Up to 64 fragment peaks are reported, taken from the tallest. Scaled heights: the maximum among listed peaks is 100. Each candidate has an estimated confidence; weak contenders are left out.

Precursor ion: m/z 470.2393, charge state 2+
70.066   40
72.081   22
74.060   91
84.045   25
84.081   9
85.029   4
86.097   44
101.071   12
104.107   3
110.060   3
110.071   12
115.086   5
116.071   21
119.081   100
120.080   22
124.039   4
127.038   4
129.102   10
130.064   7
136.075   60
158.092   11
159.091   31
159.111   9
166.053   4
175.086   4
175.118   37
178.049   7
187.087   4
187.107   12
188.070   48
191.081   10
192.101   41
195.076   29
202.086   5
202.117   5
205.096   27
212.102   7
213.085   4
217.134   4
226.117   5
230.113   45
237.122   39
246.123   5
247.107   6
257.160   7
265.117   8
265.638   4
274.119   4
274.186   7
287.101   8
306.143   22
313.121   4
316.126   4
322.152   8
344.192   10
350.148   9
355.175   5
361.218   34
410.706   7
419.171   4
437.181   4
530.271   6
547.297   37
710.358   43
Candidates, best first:
#1 TQYWSVR	confident, 99%
Modifications: none | Chemical formula: C43H62N12O12 | Calculated monoisotopic mass: 938.4610 Da | Error: +3.2 ppm | Bonds covered: 5 of 6 | Precursor neutral mass: 938.464 Da
Explained peaks:
72.081  immonium V
74.060  a1
84.045  immonium Q-NH3
101.071  immonium Q
136.075  immonium Y
158.092  y1-NH3
159.091  immonium W
159.111  int. SV-CO
175.118  y1
187.107  int. SV
202.117  a2
212.102  b2-H2O
213.085  b2-NH3
230.113  b2
246.123  int. WS-CO
257.160  y2-NH3
265.638  y4-NH3^2+
274.119  int. WS
274.186  y2
322.152  int. YW-CO
344.192  y3-NH3
350.148  int. YW
361.218  y3
410.706  y6-H2O^2+
419.171  int. YWS-H2O
437.181  int. YWS
530.271  y4-NH3
547.297  y4
710.358  y5

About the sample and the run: Organism: Aspergillus niger. Experimental condition: extract: tryptic peptides. Digestion enzyme: trypsin. Acquired on Q Exactive.